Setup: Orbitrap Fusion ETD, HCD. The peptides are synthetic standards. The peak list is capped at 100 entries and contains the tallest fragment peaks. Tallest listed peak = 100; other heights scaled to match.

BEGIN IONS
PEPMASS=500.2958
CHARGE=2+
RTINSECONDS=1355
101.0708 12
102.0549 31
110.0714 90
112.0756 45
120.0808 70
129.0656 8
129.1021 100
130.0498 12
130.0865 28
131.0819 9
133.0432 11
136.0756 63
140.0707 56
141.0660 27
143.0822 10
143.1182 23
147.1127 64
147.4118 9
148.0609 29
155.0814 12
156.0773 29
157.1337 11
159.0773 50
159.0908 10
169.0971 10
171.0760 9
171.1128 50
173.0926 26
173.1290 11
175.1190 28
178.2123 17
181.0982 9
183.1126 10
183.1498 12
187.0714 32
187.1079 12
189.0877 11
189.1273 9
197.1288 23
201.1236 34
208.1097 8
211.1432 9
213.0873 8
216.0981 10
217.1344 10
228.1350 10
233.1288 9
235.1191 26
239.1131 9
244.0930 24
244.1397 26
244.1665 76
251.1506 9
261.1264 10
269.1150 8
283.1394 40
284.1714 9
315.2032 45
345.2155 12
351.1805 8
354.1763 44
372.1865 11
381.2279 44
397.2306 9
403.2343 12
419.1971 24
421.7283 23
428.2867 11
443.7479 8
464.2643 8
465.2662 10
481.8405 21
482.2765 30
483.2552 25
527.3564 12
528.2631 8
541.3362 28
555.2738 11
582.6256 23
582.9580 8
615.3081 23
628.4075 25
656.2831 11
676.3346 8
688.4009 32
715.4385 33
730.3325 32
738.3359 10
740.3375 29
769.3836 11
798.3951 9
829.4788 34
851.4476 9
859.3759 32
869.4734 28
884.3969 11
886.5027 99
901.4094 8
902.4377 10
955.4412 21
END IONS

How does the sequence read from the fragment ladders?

With a charge of 2+, the precursor at m/z 500.2958 amounts to 998.577 Da as a neutral molecule.

y ladder, starting at 19.018 for water plus a proton, read from the C-terminus:
y1 147.1127: +128.0949 = K
y2 244.1665: +97.0538 = P
y3 315.2032: +71.0367 = A
y4 428.2867: +113.0835 = L/I
y5 527.3564: +99.0697 = V
y6 628.4075: +101.0511 = T
y7 715.4385: +87.0310 = S
y8 829.4788: +114.0403 = N
y9 886.5027: +57.0239 = G
Between the last y ion and the whole peptide (MH+): 113.08 = L/I

The b ladder begins at 1.007 (a proton) and is read from the N-terminus:
b2 171.1128: +170.1055 = a gap consistent with A + V, or G + L/I
b4 372.1865: +201.0737 = a gap consistent with N + S

The matching peptide is LGNSTVIAPK; 998.576 Da is its calculated mass. The masses do not tell L from I, so that choice is not read from the ladders.

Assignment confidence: very strong, 99%
Interpreted peaks: 129.1021 = y1-H2O, 886.5027 = y9, 244.1665 = y2, 147.1127 = y1, 171.1128 = b2, 315.2032 = y3, 354.1763 = b4-H2O, 829.4788 = y8, 715.4385 = y7, 130.0865 = y1-NH3, 869.4734 = y9-NH3, 628.4075 = y6, 143.1182 = a2, 527.3564 = y5, 555.2738 = b6-NH3, 428.2867 = y4, 372.1865 = b4, 443.7479 = y9++